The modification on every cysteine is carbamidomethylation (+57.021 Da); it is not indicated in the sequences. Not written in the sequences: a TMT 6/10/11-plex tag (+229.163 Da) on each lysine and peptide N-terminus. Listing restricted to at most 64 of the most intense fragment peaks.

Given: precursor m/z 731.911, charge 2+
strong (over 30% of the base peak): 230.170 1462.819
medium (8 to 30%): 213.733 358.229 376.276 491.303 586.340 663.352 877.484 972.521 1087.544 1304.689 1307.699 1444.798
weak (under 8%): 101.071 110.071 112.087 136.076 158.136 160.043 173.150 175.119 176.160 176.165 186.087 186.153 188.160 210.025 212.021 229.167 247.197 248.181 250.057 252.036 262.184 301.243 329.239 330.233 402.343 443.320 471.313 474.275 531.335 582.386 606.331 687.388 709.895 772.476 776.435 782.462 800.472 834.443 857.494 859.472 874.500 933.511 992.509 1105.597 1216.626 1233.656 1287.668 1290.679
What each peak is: 376.276: y_1; 491.303: y_2; 606.331: y_3; 663.352: y_4; 776.435: y_5; 877.484: y_6; 992.509: y_7; 1105.597: y_8; 358.229: b_1; 471.313: b_2; 586.340: b_3; 687.388: b_4; 800.472: b_5; 857.494: b_6; 972.521: b_7; 1087.544: b_8; 474.275: y_2-NH3; 859.472: y_6-H2O; 782.462: b_5-H2O; 330.233: a_1; 443.320: a_2; 772.476: a_5; 1462.819: parent; 101.071: Q immonium; 230.170: cleaved tag
Proposed peptides:
* QLDTLGN[+0.9840]DK (99%)
Chemical formula: C57[13C]8H109N13[15N]2O22
Share of listed intensity explained: 70%
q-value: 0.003
Source protein: Keratin, type II cytoskeletal 4 (KRT4, P19013)
Location: 198-206
Organism: Homo sapiens
Residues whose order the peaks leave open: none

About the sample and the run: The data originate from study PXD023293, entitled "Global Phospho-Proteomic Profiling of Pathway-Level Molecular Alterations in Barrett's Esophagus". The sample was obtained from Homo sapiens. Conditions of this sample: material: esophageal biopsy; multiplexed: Barrett's esophagus, paired adjacent normal and non-Barrett's control biopsies. Protease: trypsin. MS instrument: Q Exactive HF-X. These are deconvoluted peaks, so an ion of higher charge, the precursor included, can appear at its 1+ m/z.